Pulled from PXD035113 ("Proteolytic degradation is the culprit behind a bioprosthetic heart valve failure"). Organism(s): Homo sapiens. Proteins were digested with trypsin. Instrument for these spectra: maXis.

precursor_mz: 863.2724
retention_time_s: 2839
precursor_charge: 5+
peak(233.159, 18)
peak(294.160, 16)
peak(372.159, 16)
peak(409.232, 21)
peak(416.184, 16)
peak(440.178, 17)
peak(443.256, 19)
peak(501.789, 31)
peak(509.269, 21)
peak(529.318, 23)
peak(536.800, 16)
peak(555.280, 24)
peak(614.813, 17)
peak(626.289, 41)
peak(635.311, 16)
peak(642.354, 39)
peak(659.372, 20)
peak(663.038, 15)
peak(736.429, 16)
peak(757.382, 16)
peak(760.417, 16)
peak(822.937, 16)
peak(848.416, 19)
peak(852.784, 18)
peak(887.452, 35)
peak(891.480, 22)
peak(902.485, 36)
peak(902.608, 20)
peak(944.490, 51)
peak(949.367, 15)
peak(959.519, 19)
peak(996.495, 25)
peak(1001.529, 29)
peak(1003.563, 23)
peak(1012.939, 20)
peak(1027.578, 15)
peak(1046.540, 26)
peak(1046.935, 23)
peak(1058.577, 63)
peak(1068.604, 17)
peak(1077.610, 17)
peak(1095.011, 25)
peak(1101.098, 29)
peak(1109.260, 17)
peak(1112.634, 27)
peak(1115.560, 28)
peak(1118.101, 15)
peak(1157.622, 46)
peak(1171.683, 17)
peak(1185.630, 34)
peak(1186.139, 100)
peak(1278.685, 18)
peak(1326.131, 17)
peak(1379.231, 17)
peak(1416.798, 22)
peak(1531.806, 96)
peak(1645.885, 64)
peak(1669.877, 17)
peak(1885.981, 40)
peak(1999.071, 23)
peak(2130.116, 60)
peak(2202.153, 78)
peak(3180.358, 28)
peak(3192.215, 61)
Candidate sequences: {"LFLKDNGLVGIEEQSLWGLAELLELDLTSNQLTHLPHR": 0.60, "something unlisted": 0.40}
Labelled peaks: 409.232 y3; 642.354 y5-NH3; 659.372 y5; 757.382 y13-H2O^2; 760.417 y6; 822.937 y14^2; 852.784 y22^3; 887.452 y15^2; 1185.630 y21^2; 1278.685 y22^2; 1416.798 y12; 1531.806 y13